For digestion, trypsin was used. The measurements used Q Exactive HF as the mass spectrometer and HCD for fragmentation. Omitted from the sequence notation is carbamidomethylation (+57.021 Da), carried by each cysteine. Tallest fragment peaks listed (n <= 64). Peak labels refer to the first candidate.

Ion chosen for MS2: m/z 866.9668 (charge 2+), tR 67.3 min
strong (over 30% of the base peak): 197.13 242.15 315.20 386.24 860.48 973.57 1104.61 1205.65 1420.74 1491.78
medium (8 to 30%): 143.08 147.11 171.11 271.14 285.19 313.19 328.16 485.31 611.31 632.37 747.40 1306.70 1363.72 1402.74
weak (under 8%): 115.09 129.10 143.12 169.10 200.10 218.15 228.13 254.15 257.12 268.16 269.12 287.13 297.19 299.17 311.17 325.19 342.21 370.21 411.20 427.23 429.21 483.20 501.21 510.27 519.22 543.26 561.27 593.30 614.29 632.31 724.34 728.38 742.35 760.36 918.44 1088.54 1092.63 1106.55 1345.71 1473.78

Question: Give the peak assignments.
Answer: 147.11 y1 +K, 218.15 y2 +A, 315.20 y3 +P, 386.24 y4 +A, 485.31 y5 +V, 632.37 y6 +F, 747.40 y7 +D, 860.48 y8 +I, 973.57 y9 +I, 1104.61 y10 +M, 1205.65 y11 +T, 1306.70 y12 +T, 1363.72 y13 +G, 1420.74 y14 +G, 1491.78 y15 +A, 143.08 b2 +AA, 242.15 b3 +V, 313.19 b4 +A, 370.21 b5 +G, 427.23 b6 +G, 760.36 b9 +TTM, 129.10 y1-H2O, 297.19 y3-H2O, 1345.71 y13-H2O, 1402.74 y14-H2O, 1473.78 y15-H2O, 510.27 b7-H2O, 611.31 b8-H2O, 742.35 b9-H2O, 115.09 a2, 285.19 a4, 342.21 a5, 143.12 AV-CO internal, 169.10 AP internal, 171.11 AV internal, 228.13 VAG internal, 268.16 VAP internal, 287.13 AGGT internal, 299.17 AVAG internal

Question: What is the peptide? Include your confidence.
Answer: AAVAGGTTMIIDFVAPAK
How sure: almost certain
Could also be: none found

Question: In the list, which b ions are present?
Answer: b2, b3, b4, b5, b6 and b9.